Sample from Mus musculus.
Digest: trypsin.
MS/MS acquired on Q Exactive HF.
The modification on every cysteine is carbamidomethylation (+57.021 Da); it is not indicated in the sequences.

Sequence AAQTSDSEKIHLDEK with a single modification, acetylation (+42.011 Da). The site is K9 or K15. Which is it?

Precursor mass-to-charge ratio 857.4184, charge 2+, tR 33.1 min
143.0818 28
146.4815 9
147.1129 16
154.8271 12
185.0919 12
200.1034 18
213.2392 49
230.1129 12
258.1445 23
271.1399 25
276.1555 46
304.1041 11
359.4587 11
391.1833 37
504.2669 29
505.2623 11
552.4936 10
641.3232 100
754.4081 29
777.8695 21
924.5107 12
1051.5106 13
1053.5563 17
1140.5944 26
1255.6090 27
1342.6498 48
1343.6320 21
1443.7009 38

The peptide is AAQTSDSEK(+42.01)IHLDEK; the site is K9. The site that agrees with y2+ at 276.1555, y3+ at 391.1833 and y4+ at 504.2669 is K9 and not K15.

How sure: 99%
Fragment annotation: y1+ (147.1129); y2+ (276.1555); y3+ (391.1833); y4+ (504.2669); y5+ (641.3232); y6+ (754.4081); y7+ (924.5107); y8+ (1053.5563); y9+ (1140.5944); y10+ (1255.6090); y11+ (1342.6498); y12+ (1443.7009); b2+ (143.0818); b3+ (271.1399); y2-H2O+ (258.1445); y13-NH3++ (777.8695); internal AQ (200.1034); internal QT (230.1129)